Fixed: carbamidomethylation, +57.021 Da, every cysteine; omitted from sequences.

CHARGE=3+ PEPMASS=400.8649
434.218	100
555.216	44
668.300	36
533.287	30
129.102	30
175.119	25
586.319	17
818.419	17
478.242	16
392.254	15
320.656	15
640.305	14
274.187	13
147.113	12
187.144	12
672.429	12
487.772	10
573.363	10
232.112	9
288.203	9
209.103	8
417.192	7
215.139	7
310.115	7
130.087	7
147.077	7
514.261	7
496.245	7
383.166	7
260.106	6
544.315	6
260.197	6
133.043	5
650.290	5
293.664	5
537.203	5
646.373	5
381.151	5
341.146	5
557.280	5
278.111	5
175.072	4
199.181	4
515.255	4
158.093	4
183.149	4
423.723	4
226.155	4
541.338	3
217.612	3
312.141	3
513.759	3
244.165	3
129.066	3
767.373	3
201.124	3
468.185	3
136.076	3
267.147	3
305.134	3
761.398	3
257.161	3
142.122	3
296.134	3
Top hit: SSAHGDIVCVR
P(correct): 99%
Other contenders: n/a
Elemental formula: C48H81N17O17S
Monoisotopic mass: 1199.5717 Da
Precursor error: +1.0 ppm
Bonds covered: 10 of 10
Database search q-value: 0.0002
Order not shown by the fragments: none
Ion assignments: y1 at 175.12 | y2 at 274.19 | y3 at 434.22 | y3(2+) at 217.61 | y4 at 533.29 | y4(2+) at 267.15 | y5 at 646.37 | y6 at 761.40 | y7 at 818.42 | y8(2+) at 478.24 | y9(2+) at 513.76 | y10(2+) at 557.28 | b2 at 175.07 | b4 at 383.17 | b6 at 555.22 | b6(2+) at 278.11 | b7 at 668.30 | b8 at 767.37 | y1-NH3 at 158.09 | y2-NH3 at 257.16 | y3-NH3 at 417.19 | b6-H2O at 537.20 | b7-H2O at 650.29 | a2 at 147.08 | a7 at 640.31 | int(AH) at 209.10 | int(VC-CO) at 232.11 | int(VC) at 260.11 | int(SAH) at 296.13 | int(HGD) at 310.12 | int(AHGD) at 381.15 | immonium C(cam) at 133.04

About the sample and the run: Organism: Stylophora pistillata. Experimental condition: material: whole body tissue; treatment: seawater pCO2 ~940 ppm; time: 62 days; medium: seawater at 28 C; method: Q Exactive HF, label-free. The protease used was trypsin. How were the ions fragmented? By HCD.